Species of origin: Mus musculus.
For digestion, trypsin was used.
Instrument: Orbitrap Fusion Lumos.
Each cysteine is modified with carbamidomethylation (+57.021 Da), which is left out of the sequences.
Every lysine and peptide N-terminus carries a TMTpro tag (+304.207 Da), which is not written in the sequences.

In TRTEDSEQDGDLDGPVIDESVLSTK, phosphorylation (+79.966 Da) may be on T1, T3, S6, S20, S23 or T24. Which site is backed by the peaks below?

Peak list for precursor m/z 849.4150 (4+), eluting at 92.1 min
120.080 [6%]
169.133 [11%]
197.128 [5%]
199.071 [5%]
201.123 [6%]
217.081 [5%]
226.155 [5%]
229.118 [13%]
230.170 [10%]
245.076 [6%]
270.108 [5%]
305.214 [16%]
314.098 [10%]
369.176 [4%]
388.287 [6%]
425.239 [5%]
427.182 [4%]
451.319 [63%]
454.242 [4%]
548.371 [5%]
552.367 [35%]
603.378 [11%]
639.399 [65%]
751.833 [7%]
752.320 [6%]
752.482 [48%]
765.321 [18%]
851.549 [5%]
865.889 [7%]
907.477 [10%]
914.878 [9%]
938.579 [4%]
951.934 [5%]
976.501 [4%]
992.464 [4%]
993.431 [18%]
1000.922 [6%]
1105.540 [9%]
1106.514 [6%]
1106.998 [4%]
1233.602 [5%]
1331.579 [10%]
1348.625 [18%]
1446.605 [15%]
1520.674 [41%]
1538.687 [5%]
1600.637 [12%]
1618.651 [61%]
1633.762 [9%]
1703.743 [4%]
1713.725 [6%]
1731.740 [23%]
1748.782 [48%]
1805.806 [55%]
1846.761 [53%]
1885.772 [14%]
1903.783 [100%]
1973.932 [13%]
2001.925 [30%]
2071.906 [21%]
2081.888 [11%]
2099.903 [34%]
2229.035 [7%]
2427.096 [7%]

Checked against b_5^2 at 454.242 and b_5 at 907.477: S6 fits, no fit for T3. The evidence from b_5^2 at 454.242 and b_5 at 907.477 fits S6 and not T1. Ion evidence (b_11 at 1618.651, b_13 at 1846.761 and b_14 at 1903.783) fits S6, not S20. The modification is placed on S6, which gives TRTEDS(ph)EQDGDLDGPVIDESVLSTK.

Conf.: 0.99
Fragment ions: 451.319 (y_1) | 552.367 (y_2) | 639.399 (y_3) | 752.482 (y_4) | 851.549 (y_5) | 938.579 (y_6) | 907.477 (b_5) | 454.242 (b_5^2) | 1331.579 (b_8) | 1446.605 (b_9) | 752.320 (b_10^2) | 1618.651 (b_11) | 1731.740 (b_12) | 1846.761 (b_13) | 1903.783 (b_14) | 1000.922 (b_15^2) | 2099.903 (b_16) | 1106.998 (b_17^2) | 976.501 (b_6-98) | 1105.540 (b_7-98) | 1233.602 (b_8-98) | 1348.625 (b_9-98) | 1520.674 (b_11-98) | 1600.637 (b_11-18) | 1633.762 (b_12-98) | 1713.725 (b_12-18) | 1748.782 (b_13-98) | 914.878 (b_13-18^2) | 1805.806 (b_14-98) | 1885.772 (b_14-18) | 951.934 (b_15-98^2) | 2001.925 (b_16-98) | 2081.888 (b_16-18) | 1703.743 (a_12) | 2071.906 (a_16) | 169.133 (internal PV-28) | 197.128 (internal PV) | 199.071 (internal ES-18) | 201.123 (internal LS) | 217.081 (internal ES) | 229.118 (internal DL) | 245.076 (internal ED) | 270.108 (internal DGP) | 369.176 (internal DGPV) | 425.239 (internal PVID) | 305.214 (intact tag)